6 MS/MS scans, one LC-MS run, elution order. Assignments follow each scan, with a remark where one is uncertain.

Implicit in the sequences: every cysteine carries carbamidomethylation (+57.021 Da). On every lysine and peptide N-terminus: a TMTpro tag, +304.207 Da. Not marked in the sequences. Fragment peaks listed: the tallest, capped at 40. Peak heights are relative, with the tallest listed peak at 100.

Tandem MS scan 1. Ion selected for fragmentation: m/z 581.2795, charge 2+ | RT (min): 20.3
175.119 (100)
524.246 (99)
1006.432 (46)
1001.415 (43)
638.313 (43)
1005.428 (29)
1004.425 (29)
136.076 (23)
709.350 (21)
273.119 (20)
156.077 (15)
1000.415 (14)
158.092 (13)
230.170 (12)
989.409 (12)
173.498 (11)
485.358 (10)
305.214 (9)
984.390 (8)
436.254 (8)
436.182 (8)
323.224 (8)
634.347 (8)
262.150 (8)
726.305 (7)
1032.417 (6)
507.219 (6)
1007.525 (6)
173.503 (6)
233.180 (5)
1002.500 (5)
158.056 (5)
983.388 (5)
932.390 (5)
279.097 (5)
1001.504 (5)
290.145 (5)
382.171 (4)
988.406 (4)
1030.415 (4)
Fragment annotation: 175.119 -> y1; 290.145 -> y2; 524.246 -> y4; 726.305 -> y6; 436.254 -> b1; 638.313 -> b3; 709.350 -> b4; 158.092 -> y1-NH3; 273.119 -> y2-NH3; 436.182 -> y3-NH3; 507.219 -> y4-NH3; 279.097 -> internal YD; 136.076 -> immonium Y; 305.214 -> cleaved tag
Assignment: MSDAYDR
P(correct): 70%

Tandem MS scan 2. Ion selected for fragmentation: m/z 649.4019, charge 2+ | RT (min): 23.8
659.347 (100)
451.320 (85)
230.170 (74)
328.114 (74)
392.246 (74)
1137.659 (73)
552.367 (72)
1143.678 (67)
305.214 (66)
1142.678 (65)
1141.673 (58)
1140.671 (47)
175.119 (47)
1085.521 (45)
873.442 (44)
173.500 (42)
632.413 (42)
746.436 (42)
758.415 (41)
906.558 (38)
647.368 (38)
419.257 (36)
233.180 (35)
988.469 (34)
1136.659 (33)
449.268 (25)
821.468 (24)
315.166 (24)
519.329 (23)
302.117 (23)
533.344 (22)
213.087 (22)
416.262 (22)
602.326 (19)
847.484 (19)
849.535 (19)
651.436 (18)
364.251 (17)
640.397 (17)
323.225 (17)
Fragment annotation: 451.320 -> y1; 552.367 -> y2; 651.436 -> y3; 849.535 -> y5; 906.558 -> y6; 392.246 -> b1; 449.268 -> b2; 647.368 -> b4; 746.436 -> b5; 847.484 -> b6; 416.262 -> y5-H2O++; 364.251 -> a1; 640.397 -> precursor-H2O++; 305.214 -> cleaved tag
Assignment: SGPTVTK
P(correct): 65%

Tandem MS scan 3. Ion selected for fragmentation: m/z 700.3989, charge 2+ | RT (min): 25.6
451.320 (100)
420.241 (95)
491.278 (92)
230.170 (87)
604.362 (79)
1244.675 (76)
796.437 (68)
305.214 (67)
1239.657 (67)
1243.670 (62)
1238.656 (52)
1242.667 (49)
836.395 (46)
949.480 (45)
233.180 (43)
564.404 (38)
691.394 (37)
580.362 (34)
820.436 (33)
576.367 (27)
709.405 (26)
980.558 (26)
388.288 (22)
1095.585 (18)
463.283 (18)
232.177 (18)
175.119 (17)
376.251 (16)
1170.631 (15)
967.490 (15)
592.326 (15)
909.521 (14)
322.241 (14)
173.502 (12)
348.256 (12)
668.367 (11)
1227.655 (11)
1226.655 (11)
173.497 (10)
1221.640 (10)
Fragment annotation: 451.320 -> y1; 564.404 -> y2; 376.251 -> b1; 463.283 -> b2; 592.326 -> b3; 836.395 -> b5; 949.480 -> b6; 348.256 -> a1; 691.394 -> precursor-H2O++; 305.214 -> cleaved tag
Assignment: ASEEDLK
P(correct): 50%
Other contenders: ASEDLEK, probability 10%
The evidence is split between these peptides.

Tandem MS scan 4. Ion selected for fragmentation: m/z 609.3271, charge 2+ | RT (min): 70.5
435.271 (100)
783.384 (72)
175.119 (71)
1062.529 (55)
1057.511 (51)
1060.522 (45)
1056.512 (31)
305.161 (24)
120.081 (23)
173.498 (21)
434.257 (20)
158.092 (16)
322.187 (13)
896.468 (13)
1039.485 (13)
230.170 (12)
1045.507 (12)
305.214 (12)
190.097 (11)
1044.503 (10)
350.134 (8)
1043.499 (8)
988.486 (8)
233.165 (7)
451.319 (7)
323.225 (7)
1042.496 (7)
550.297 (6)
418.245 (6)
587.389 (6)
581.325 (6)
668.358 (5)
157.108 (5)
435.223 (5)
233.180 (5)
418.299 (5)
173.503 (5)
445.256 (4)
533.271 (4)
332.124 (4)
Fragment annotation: 175.119 -> y1; 322.187 -> y2; 435.271 -> y3; 550.297 -> y4; 434.257 -> b1; 581.325 -> b2; 668.358 -> b3; 783.384 -> b4; 896.468 -> b5; 157.108 -> y1-H2O; 158.092 -> y1-NH3; 305.161 -> y2-NH3; 418.245 -> y3-NH3; 533.271 -> y4-NH3; 332.124 -> internal FSD-H2O; 350.134 -> internal FSD; 120.081 -> immonium F; 305.214 -> cleaved tag
Assignment: EFSDIFR
P(correct): 90%

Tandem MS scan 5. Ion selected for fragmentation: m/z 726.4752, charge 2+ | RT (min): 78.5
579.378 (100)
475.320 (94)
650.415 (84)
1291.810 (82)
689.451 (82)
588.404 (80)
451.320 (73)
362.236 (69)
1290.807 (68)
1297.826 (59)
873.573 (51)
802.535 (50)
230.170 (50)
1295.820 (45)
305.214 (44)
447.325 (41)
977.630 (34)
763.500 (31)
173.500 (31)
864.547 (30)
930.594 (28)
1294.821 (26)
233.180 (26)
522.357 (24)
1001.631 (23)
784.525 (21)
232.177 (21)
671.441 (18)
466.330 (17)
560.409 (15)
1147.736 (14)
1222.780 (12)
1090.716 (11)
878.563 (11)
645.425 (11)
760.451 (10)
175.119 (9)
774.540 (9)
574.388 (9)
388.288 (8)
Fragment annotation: 451.320 -> y1; 522.357 -> y2; 650.415 -> y3; 763.500 -> y4; 864.547 -> y5; 977.630 -> y6; 475.320 -> b2; 588.404 -> b3; 689.451 -> b4; 802.535 -> b5; 930.594 -> b6; 1001.631 -> b7; 671.441 -> b4-H2O; 784.525 -> b5-H2O; 447.325 -> a2; 560.409 -> a3; 774.540 -> a5; 305.214 -> cleaved tag
Assignment: LGITIQAK
P(correct): 60%

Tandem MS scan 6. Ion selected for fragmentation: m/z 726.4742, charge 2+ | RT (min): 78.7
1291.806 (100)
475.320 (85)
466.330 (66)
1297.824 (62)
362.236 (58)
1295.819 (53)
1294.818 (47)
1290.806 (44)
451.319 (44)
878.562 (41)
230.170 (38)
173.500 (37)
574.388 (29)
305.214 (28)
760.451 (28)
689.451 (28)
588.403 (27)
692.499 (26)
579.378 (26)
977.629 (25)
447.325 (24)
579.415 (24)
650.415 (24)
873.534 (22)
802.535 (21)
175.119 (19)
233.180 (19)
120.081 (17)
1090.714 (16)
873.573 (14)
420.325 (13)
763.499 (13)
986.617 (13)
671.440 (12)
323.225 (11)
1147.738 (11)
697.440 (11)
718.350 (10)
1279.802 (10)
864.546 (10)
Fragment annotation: 451.319 -> y1; 650.415 -> y3; 763.499 -> y4; 864.546 -> y5; 977.629 -> y6; 475.320 -> b2; 588.403 -> b3; 689.451 -> b4; 802.535 -> b5; 671.440 -> b4-H2O; 447.325 -> a2; 305.214 -> cleaved tag
Assignment: LGITIQAK
P(correct): 25%
Other contenders: LGITQIAK, probability 20%; GLITQIAK, probability 15%
Two adjacent residues could be the other way round.

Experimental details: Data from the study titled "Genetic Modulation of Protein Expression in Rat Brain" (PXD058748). Sample: Rattus norvegicus. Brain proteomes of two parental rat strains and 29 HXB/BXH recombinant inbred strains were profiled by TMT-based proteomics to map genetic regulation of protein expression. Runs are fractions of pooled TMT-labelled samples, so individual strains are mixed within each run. Conditions of this sample: material: whole brain. Digestion enzyme: trypsin. Instrument used: Orbitrap Fusion. Fragmentation used: HCD.